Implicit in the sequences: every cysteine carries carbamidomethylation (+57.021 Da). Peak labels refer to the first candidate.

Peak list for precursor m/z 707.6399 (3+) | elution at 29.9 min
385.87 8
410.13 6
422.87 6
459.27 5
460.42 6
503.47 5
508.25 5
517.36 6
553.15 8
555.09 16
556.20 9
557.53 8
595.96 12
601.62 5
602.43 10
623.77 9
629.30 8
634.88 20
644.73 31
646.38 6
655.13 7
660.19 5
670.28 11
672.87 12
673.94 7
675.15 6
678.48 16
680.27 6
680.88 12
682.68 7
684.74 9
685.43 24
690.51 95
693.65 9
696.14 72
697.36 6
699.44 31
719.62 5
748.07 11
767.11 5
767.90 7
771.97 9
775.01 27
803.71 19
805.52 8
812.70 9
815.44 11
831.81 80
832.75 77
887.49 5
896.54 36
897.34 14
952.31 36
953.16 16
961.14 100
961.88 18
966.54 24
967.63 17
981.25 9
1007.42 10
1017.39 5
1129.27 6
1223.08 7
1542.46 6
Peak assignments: 459.27 b(4), 555.09 y(16)^3+ or b(6)-18, 602.43 y(11)^2+ or b(12)^2+, 660.19 b(7), 775.01 y(14)^2+, 803.71 y(15)^2+ or y(7), 831.81 y(16)^2+, 887.49 y(17)-18^2+, 896.54 y(17)^2+, 961.14 y(18)^2+
Peptide call: AEEEGGSEEEVGDKSPQESK - 90%
Explained intensity: 28%; Bond coverage: 5 of 19; Order not fixed by the main ion series: A1-E2, E8-K20

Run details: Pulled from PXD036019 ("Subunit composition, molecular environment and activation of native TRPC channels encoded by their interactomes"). Species listed for the study: Mus musculus and Rattus norvegicus. Sample conditions: material: brain plasma membrane-enriched fraction; extract: solubilised in ComplexioLyte CL-91. Protease: trypsin. Fragmentation by CID. Fragment masses are of low resolution, good to about 0.5 m/z.